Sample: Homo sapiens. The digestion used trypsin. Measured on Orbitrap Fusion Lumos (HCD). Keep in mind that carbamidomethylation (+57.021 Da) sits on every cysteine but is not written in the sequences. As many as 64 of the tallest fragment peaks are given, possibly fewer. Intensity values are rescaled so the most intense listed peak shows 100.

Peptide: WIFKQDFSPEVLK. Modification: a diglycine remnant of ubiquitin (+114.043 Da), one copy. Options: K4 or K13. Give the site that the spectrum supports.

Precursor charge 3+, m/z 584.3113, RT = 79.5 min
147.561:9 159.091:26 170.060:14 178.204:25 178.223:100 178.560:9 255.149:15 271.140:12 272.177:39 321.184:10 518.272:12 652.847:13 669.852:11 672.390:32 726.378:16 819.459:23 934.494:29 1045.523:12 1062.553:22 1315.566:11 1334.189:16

The site turns out to be K4: WIFK[GG]QDFSPEVLK. Putting the modification on K4 matches y6 at 672.390, y7 at 819.459 and y8 at 934.494; putting it on K13 does not.

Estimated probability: 99%
Peaks accounted for: a2 = 272.177 | y6 = 672.390 | y8 = 934.494 | imm(W) = 159.091 | y7 = 819.459 | y9 = 1062.553 | y11++ = 726.378 | y10++ = 652.847 | y9-NH3 = 1045.523 | int(FK[GG]Q) = 518.272